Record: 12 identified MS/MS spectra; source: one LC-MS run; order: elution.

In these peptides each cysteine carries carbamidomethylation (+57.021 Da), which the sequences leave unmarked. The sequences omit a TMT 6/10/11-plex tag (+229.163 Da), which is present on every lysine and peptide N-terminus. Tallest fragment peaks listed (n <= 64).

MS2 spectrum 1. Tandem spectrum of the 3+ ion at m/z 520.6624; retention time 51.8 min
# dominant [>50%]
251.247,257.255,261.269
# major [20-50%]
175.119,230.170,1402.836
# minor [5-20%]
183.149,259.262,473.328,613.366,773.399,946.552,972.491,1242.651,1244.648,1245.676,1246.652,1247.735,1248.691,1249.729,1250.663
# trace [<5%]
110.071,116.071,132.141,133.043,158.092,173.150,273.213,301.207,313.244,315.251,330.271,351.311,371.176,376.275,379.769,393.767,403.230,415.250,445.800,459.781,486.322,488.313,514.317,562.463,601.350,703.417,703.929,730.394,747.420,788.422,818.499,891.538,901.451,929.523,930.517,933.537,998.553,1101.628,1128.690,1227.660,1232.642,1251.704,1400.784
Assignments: 230.170 -> cleaved tag | 273.213 -> a1 | 301.207 -> b1 | 376.275 -> y1 | 415.250 -> b2 | 473.328 -> y2 | 486.322 -> a3 | 514.317 -> b3 | 601.350 -> b4 | 730.394 -> b5
Proposed peptide: ANVSEKPK - 90%
Elemental formula: C61[13C]12H125N14[15N]3O19; Explained intensity: 14%; Order taken from the database: none
Another precursor seems to contribute: KAQCPIVER, 3+, precursor 520.31. Ions: 175.119 -> y1 | 403.230 -> y3 | 613.366 -> y5 | 773.399 -> y6 | 901.451 -> y7 | 946.552 -> b4 | 972.491 -> y8

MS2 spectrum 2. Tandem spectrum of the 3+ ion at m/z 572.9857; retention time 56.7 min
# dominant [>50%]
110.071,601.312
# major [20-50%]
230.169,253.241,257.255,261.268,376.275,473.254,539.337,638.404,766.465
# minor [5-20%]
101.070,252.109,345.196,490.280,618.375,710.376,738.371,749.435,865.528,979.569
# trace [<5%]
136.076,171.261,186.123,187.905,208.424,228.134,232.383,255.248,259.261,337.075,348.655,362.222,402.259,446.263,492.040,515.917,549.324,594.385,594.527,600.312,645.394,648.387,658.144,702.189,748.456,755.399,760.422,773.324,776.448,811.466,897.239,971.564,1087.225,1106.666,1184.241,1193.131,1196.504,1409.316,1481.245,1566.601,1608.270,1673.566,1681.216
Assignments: 101.070 -> imm. Q | 110.071 -> imm. H | 136.076 -> imm. Y | 228.134 -> int. VQ | 230.169 -> cleaved tag | 252.109 -> int. HN | 345.196 -> b1 | 376.275 -> y1 | 473.254 -> b2 | 539.337 -> y2 | 601.312 -> b3 | 638.404 -> y3 | 710.376 -> a4 | 738.371 -> b4 | 748.456 -> y4-H2O | 749.435 -> y4-NH3 | 766.465 -> y4 | 865.528 -> y5 | 979.569 -> y6
Proposed peptide: DQQHNVQVYK - 99%
Elemental formula: C70[13C]8H123N19[15N]2O22; Explained intensity: 63%; Protein match: Adducin (MGAL_10B092214, A0A8B6HF54); Position in protein: 768-777; Order taken from the database: none

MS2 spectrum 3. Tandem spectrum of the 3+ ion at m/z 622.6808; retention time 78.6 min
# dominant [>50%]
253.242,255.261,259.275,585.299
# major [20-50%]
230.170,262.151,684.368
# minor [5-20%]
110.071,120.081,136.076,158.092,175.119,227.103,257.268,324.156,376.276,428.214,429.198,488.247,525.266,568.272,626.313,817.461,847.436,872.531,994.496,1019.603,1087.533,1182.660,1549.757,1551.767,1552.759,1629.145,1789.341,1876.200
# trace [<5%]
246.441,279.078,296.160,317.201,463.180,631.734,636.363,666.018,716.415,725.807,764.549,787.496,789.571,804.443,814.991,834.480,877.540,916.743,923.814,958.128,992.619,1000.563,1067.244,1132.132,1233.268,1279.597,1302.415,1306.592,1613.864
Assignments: 120.081 -> imm. F | 136.076 -> imm. Y | 158.092 -> y1-NH3 | 175.119 -> y1 | 230.170 -> cleaved tag | 262.151 -> y2 | 324.156 -> int. PPE | 488.247 -> y4 | 568.272 -> y5-NH3 | 585.299 -> y5 | 684.368 -> y6 | 847.436 -> y7 | 872.531 -> b4 | 994.496 -> y8 | 1019.603 -> b5 | 1182.660 -> b6 | 1279.597 -> y11
Proposed peptide: KGNNFYVPPESR - 99%
Elemental formula: C79[13C]8H134N20[15N]2O23; Explained intensity: 38%; Protein match: Large ribosomal subunit protein uL30 (MGAL_10B033177, A0A8B6E6I0); Position in protein: 85-96; Order taken from the database: G2-N4, P9-E10

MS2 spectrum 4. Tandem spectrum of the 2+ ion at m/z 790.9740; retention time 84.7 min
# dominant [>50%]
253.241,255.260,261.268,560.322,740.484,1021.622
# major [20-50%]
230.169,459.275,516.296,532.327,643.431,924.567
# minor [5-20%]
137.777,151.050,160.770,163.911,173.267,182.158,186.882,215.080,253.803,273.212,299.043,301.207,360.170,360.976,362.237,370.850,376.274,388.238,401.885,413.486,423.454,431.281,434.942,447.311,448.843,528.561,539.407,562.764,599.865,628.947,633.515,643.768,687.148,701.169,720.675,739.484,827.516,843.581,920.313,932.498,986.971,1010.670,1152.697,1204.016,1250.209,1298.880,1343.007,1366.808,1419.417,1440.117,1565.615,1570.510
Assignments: 230.169 -> cleaved tag | 273.212 -> a1 | 301.207 -> b1 | 376.274 -> y1 | 388.238 -> b2 | 431.281 -> a3 | 447.311 -> y2 | 459.275 -> b3 | 532.327 -> a4 | 560.322 -> b4 | 643.431 -> y4 | 740.484 -> y5 | 827.516 -> y6 | 924.567 -> y7 | 1021.622 -> y8
Proposed peptide: ASATPPSPPVAK - 99%
Elemental formula: C66[13C]8H123N15[15N]2O20; Explained intensity: 45%; Protein match: Histone H2A (A0A166JUK2); Position in protein: 142-153; Order taken from the database: P9-V10

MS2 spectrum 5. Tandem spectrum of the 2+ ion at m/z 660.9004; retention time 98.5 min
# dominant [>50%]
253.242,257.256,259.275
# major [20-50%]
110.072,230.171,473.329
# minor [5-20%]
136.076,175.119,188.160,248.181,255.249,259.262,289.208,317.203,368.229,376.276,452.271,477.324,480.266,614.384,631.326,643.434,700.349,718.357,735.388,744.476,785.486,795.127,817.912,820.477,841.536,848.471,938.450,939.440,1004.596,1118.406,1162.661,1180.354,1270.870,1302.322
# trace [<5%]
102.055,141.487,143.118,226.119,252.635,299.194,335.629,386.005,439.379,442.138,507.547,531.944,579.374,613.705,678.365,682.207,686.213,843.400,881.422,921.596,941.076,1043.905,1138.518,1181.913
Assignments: 136.076 -> imm. Y | 230.171 -> cleaved tag | 289.208 -> a1 | 317.203 -> b1 | 376.276 -> y1 | 452.271 -> a2 | 473.329 -> y2 | 480.266 -> b2 | 643.434 -> y4 | 678.365 -> b4 | 735.388 -> b5 | 744.476 -> y5 | 820.477 -> a6 | 841.536 -> y6 | 848.471 -> b6 | 1004.596 -> y7
Proposed peptide: SYPTGLPK - 99%
Elemental formula: C56[13C]8H103N11[15N]2O16; Explained intensity: 30%; Protein match: Polypeptide N-acetylgalactosaminyltransferase (MGAL_10B040723, A0A8B6DIB2); Position in protein: 129-136; Order taken from the database: none

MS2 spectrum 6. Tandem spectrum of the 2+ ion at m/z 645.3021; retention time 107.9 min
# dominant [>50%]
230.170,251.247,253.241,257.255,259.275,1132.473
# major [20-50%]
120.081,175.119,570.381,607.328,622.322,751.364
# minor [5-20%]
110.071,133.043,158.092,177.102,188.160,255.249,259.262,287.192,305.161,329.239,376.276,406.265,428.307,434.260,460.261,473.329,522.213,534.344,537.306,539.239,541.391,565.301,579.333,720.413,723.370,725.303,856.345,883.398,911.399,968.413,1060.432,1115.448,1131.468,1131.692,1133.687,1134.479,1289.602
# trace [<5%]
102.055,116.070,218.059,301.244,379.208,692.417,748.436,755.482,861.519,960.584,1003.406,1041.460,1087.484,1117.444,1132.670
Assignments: 102.055 -> imm. E | 120.081 -> imm. F | 133.043 -> imm. C(cam) | 158.092 -> y1-NH3 | 175.119 -> y1 | 230.170 -> cleaved tag | 287.192 -> b1 | 305.161 -> y2-NH3 | 379.208 -> y3 | 406.265 -> a2 | 434.260 -> b2 | 522.213 -> y4-NH3 | 537.306 -> a3 | 539.239 -> y4 | 565.301 -> b3 | 622.322 -> b4 | 723.370 -> a5 | 725.303 -> y6 | 751.364 -> b5 | 856.345 -> y7 | 883.398 -> a6 | 911.399 -> b6 | 968.413 -> b7 | 1003.406 -> y8 | 1289.602 -> precursor
Proposed peptide: GFMGECGFR - 99%
Elemental formula: C53[13C]4H85N14[15N]O15S2; Explained intensity: 30%; Protein match: alanine transaminase (MGAL_10B047857, A0A8B6EIW3); Position in protein: 312-320; Order taken from the database: none
Another precursor seems to contribute: VVLVDGTK, 2+, precursor 644.92. Ions: 376.276 -> y1 | 428.307 -> b2 | 534.344 -> y3 | 541.391 -> b3 | 748.436 -> y5 | 755.482 -> b5 | 861.519 -> y6

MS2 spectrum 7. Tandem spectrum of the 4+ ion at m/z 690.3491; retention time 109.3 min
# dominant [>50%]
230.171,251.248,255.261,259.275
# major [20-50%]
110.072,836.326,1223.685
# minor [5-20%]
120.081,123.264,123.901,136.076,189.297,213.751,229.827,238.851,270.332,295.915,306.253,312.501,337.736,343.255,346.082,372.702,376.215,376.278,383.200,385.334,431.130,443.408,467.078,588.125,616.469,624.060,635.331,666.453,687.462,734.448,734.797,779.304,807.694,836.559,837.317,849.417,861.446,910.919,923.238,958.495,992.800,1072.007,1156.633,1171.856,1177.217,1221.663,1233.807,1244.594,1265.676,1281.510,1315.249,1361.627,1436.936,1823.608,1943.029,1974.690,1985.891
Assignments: 136.076 -> imm. Y | 230.171 -> cleaved tag | 376.278 -> y1 | 687.462 -> y4 | 779.304 -> b5 | 836.326 -> b6 | 1281.510 -> b10
Proposed peptide: CDGGCGPYANLCCKPITK - 90%
Elemental formula: C108[13C]12H195N28[15N]3O34S4; Explained intensity: 17%; Protein match: Fibrillin 1 (MGAL_10B036187, A0A8B6GUZ8); Position in protein: 1320-1337; Order taken from the database: C1-C5, P7-N10, L11-K14, P15-T17

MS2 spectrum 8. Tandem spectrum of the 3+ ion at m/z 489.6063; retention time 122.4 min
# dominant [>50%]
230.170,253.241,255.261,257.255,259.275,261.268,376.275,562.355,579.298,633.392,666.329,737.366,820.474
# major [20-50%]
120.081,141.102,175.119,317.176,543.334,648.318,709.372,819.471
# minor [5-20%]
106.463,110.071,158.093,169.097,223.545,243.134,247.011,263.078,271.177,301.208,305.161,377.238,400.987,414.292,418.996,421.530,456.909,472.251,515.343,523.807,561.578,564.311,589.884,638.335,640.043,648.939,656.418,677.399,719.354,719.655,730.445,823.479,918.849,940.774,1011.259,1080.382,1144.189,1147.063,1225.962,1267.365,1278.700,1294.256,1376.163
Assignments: 120.081 -> imm. F | 230.170 -> cleaved tag | 376.275 -> y1 | 377.238 -> b1 | 562.355 -> y2 | 579.298 -> b3 | 633.392 -> y3 | 638.335 -> a4 | 648.318 -> b4-H2O | 666.329 -> b4 | 709.372 -> a5 | 719.354 -> b5-H2O | 730.445 -> y4 | 737.366 -> b5
Proposed peptide: FSDSAPAWK - 99%
Elemental formula: C63[13C]8H105N13[15N]2O18; Explained intensity: 40%; Protein match: Chromo domain-containing protein (MGAL_10B082718, A0A8B6CJE0); Position in protein: 153-161; Order taken from the database: S2-D3

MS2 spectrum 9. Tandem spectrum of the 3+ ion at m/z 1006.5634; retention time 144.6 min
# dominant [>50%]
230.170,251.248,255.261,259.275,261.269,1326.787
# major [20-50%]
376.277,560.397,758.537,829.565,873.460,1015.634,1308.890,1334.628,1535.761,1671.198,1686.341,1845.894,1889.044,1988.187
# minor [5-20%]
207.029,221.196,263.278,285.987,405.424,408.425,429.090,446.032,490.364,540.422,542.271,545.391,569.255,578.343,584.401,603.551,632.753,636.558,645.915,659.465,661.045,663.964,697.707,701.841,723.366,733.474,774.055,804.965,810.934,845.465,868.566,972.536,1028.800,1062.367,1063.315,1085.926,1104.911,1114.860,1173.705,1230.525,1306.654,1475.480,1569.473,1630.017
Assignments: 230.170 -> cleaved tag | 376.277 -> y1 | 560.397 -> y3 | 569.255 -> int. PVDADA | 659.465 -> y4 | 758.537 -> y5 | 829.565 -> y6 | 845.465 -> a8 | 873.460 -> b8 | 972.536 -> b9 | 1015.634 -> y8 | 1326.787 -> y11 | 1334.628 -> b12
Proposed peptide: LGSGASGNVCMAKPVDADAVVAIK - 90%
Elemental formula: C122[13C]12H228N31[15N]3O39S2; Explained intensity: 28%; Protein match: non-specific serine/threonine protein kinase (MGAL_10B094102, A0A8B6HFZ0); Position in protein: 217-240; Order taken from the database: L1-N8, C10-A12, P14-D16, A17-D18, A22-I23

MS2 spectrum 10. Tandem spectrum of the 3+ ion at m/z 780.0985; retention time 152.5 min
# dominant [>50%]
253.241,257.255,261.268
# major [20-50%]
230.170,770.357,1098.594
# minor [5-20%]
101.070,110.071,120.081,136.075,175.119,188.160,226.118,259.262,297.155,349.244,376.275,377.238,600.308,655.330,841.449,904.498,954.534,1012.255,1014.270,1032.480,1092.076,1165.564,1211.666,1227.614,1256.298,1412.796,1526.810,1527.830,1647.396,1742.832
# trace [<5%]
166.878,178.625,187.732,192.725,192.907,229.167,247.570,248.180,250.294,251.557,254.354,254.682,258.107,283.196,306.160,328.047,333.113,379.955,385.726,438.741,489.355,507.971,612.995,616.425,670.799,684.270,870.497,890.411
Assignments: 101.070 -> imm. Q | 120.081 -> imm. F | 136.075 -> imm. Y | 175.119 -> y1 | 230.170 -> cleaved tag | 297.155 -> int. QPA | 349.244 -> a1 | 377.238 -> b1 | 600.308 -> y5 | 655.330 -> b3 | 770.357 -> b4 | 841.449 -> y7 | 954.534 -> y8 | 1098.594 -> y10 | 1211.666 -> y11
Proposed peptide: FYDDKLSGILQPAQER - 99%
Elemental formula: C100[13C]8H170N24[15N]2O31; Explained intensity: 33%; Protein match: Tensin (MGAL_10B015864, A0A8B6H8R7); Position in protein: 250-265; Order taken from the database: Y2-D3, S7-G8, L10-Q11, P12-E15

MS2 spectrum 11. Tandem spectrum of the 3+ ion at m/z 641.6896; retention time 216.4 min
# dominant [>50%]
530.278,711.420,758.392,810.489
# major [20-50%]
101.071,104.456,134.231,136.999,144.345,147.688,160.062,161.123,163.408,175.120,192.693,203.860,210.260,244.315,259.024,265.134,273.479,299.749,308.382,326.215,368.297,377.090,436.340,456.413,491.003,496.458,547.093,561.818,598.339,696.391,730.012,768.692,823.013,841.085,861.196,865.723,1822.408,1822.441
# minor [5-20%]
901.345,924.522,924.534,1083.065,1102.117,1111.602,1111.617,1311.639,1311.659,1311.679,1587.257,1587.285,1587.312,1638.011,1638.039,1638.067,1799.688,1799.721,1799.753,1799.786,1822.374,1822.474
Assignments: 101.071 -> imm. Q | 175.120 -> y1 | 530.278 -> b3 | 598.339 -> y4 | 711.420 -> y5 | 758.392 -> b5 | 810.489 -> y6 | 924.534 -> y7
Proposed peptide: DANLDQLNVLYFLR - 99%
Elemental formula: C85[13C]4H140N21[15N]O25; Explained intensity: 21%; Protein match: Dynein heavy chain, axonemal (MGAL_10B017921, A0A8B6F8K2); Position in protein: 80-93; Order taken from the database: D1-N3, L4-D5, Q6-L7, Y11-L13

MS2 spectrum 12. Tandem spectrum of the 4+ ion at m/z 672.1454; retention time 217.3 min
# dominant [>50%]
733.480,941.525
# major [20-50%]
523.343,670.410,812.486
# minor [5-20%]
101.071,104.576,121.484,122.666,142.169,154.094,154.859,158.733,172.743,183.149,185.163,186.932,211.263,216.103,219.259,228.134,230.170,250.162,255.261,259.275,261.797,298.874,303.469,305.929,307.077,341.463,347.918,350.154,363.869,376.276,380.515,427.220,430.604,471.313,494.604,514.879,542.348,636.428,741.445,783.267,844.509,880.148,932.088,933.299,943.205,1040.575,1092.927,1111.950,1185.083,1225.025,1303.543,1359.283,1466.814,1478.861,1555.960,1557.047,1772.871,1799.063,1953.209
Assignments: 101.071 -> imm. Q | 228.134 -> int. VQ | 230.170 -> cleaved tag | 376.276 -> y1 | 471.313 -> b2 | 523.343 -> y2 | 542.348 -> b3 | 636.428 -> y3 | 670.410 -> b4 | 733.480 -> y4 | 741.445 -> b5 | 812.486 -> b6 | 844.509 -> y5-NH3 | 941.525 -> b7 | 1466.814 -> b12-NH3
Proposed peptide: LQAQAAEVQTTLLEVQPLFK - 99%
Elemental formula: C117[13C]8H207N27[15N]2O35; Explained intensity: 45%; Order taken from the database: L1-Q2, V8-Q16

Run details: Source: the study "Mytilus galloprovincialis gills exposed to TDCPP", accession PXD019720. Sample: Mytilus galloprovincialis. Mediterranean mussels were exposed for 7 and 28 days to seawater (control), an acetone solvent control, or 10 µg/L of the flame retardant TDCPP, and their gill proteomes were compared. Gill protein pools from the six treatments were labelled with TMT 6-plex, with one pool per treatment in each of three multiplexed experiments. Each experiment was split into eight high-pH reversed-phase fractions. Experimental condition: run type: fraction series; material: gills; mixed conditions: control, solvent control (acetone) and TDCPP 10 µg/L at 7 and 28 days; extract: high pH reversed-phase peptide fraction; fraction: fraction 6. Protease: trypsin. Recorded on LTQ Orbitrap Elite.